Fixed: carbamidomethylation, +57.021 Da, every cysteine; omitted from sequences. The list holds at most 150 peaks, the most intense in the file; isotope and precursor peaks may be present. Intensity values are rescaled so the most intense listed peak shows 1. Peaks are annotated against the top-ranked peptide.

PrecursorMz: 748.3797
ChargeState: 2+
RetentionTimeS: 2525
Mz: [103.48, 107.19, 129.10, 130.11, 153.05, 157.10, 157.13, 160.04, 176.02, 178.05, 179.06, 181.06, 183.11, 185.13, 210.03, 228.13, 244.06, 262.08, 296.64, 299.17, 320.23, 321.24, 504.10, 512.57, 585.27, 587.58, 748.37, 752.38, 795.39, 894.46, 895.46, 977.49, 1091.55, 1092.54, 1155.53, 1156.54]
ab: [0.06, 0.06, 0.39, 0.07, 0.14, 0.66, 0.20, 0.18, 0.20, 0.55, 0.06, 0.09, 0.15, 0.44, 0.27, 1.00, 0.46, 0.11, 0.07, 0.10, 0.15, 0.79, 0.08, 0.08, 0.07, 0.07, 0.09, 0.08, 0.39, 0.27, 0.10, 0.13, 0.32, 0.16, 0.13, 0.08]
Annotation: {"185.13": "y1 +R[Label:13C(6)15N(4)]", "321.24": "y2 +K[Label:13C(6)15N(2)]", "795.39": "y6", "894.46": "y7 +V", "1155.53": "y9 +NM[Oxidation]", "157.10": "b2 +GV", "228.13": "b3 +A", "1091.55": "y9-CH4SO", "585.27": "b6-NH3", "129.10": "a2", "262.08": "int(NM[Oxidation])", "299.17": "int(AIN)", "130.11": "a2 isotope", "895.46": "y7 isotope", "1156.54": "y9 isotope"}
Top hit: GVAINM[Oxidation]VTEEDK[Label:13C(6)15N(2)]R[Label:13C(6)15N(4)], 99%
Formula: C48[13C]12H104N12[15N]6O23S
Theoretical neutral mass: 1494.7467 Da
Explained intensity: 59%
Bond coverage: 7 of 12
Taxon: Homo sapiens

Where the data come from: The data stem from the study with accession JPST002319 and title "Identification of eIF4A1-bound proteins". This sample is of Homo sapiens origin. Sample conditions: strain: HEK293; material: cells; extract: streptavidin pulldown; silac mix: light naive cells vs heavy SBP-tagged eIF4A1-expressing cells. Protease: trypsin. Acquisition was done on Q Exactive.